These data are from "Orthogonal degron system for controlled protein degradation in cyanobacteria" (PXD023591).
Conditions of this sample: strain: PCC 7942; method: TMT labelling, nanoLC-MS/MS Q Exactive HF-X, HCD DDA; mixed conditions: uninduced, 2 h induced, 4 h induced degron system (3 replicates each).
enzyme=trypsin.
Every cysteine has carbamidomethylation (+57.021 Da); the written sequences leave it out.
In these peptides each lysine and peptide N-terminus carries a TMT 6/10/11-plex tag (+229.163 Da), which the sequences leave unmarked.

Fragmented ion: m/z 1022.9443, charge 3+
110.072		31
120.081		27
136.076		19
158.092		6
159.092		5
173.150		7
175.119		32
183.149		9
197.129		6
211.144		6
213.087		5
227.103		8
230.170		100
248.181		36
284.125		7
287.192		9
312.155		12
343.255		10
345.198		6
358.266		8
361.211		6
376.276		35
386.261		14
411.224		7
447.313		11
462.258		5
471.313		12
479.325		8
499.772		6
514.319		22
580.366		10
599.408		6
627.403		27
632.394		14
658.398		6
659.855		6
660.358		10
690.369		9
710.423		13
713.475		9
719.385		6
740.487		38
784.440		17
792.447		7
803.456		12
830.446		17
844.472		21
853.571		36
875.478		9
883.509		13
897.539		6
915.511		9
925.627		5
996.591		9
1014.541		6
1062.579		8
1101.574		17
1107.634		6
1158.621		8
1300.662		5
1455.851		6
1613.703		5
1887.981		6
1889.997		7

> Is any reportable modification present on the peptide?
Negative.

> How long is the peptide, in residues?
The peptide has 23 residues.

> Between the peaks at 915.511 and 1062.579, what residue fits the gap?
Measured gap 147.068 versus residue mass 147.068: a match to phenylalanine (F).

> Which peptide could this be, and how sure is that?
GVQLLLPVDVVVADKFAPDANAK (very strong, 99%)

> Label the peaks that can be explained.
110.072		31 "?"
120.081		27 "Imm-F"
136.076		19 "?"
158.092		6 "?"
159.092		5 "?"
173.150		7 "?"
175.119		32 "?"
183.149		9 "?"
197.129		6 "?"
211.144		6 "?"
213.087		5 "?"
227.103		8 "?"
230.170		100 "tag ion"
248.181		36 "?"
284.125		7 "internal-APD"
287.192		9 "b1"
312.155		12 "internal-PVD"
343.255		10 "?"
345.198		6 "?"
358.266		8 "a2"
361.211		6 "?"
376.276		35 "y1"
386.261		14 "b2"
411.224		7 "internal-PVDV"
447.313		11 "y2"
462.258		5 "?"
471.313		12 "?"
479.325		8 "?"
499.772		6 "?"
514.319		22 "b3"
580.366		10 "?"
599.408		6 "a4"
627.403		27 "b4"
632.394		14 "y4"
658.398		6 "?"
659.855		6 "?"
660.358		10 "?"
690.369		9 "?"
710.423		13 "y9 2+"
713.475		9 "?"
719.385		6 "?"
740.487		38 "b5"
784.440		17 "?"
792.447		7 "?"
803.456		12 "y11 2+"
830.446		17 "?"
844.472		21 "y6"
853.571		36 "b6"
875.478		9 "?"
883.509		13 "?"
897.539		6 "?"
915.511		9 "y7"
925.627		5 "?"
996.591		9 "?"
1014.541		6 "?"
1062.579		8 "y8"
1101.574		17 "?"
1107.634		6 "y17 2+"
1158.621		8 "?"
1300.662		5 "?"
1455.851		6 "?"
1613.703		5 "?"
1887.981		6 "?"
1889.997		7 "?"

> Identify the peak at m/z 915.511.
m/z 915.511 is labelled y7, which refers to the last 7 residues (APDANAK), charge 1+.